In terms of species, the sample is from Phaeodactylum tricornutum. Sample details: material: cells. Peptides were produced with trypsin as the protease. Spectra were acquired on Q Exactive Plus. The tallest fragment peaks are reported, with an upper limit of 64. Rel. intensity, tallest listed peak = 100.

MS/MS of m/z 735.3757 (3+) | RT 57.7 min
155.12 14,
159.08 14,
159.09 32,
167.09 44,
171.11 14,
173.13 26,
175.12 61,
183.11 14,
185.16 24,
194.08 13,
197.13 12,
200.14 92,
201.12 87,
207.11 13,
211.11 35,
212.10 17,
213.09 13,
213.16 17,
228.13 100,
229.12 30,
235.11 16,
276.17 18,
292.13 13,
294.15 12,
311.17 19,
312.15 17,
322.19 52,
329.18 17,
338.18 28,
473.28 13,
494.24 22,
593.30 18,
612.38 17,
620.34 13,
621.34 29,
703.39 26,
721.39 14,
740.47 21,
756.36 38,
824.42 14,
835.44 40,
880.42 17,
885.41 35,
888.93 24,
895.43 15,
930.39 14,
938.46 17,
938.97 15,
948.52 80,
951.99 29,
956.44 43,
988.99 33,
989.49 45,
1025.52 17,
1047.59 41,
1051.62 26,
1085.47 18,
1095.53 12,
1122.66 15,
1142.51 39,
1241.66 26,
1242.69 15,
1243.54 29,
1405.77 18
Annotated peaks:
| m/z | ion |
|---|---|
| 175.12 | y1 +R |
| 473.28 | y4 +AQV |
| 721.39 | y6 +TF |
| 835.44 | y7 +N |
| 948.52 | y8 +L |
| 1047.59 | y9 +V |
| 1241.66 | y10 +H(cam) |
| 621.34 | y10^2+ |
| 824.42 | y13^2+ +NYE |
| 888.93 | y14^2+ +E |
| 938.46 | y15^2+ +V |
| 988.99 | y16^2+ +T |
| 228.13 | b2 +VQ |
| 329.18 | b3 +T |
| 703.39 | y6-18 |
| 880.42 | y14-17^2+ |
| 211.11 | b2-17 |
| 311.17 | b3-18 |
| 312.15 | b3-17 |
| 200.14 | a2 |
| 173.13 | int(TV-28) |
| 183.11 | int(TV-18) |
| 185.16 | int(VL-28) |
| 201.12 | int(TV) |
| 213.16 | int(VL) |
| 229.12 | int(VE) |
| 989.49 | y16^2+ M+1 |
Suggested sequence: VQTVENYEH(cam)VLNTFAQVR (0.90)
Modified residues: carbamidomethylation on H9; Calculated monoisotopic mass: 2203.1022 Da; Precursor mass error: +1.4 ppm; Explained intensity: 55%; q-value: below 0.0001; Protein match: 2-dehydro-3-deoxy-phosphogluconate aldolase (PTTT1_LOCUS46419, A0A8J9XBQ2); Position in protein: 32-49; Protein's organism: Phaeodactylum tricornutum; Precursor neutral mass: 2203.105 Da; Stretches of unproven order: V1-Q2, N6-E8, T13-F14, A15-V17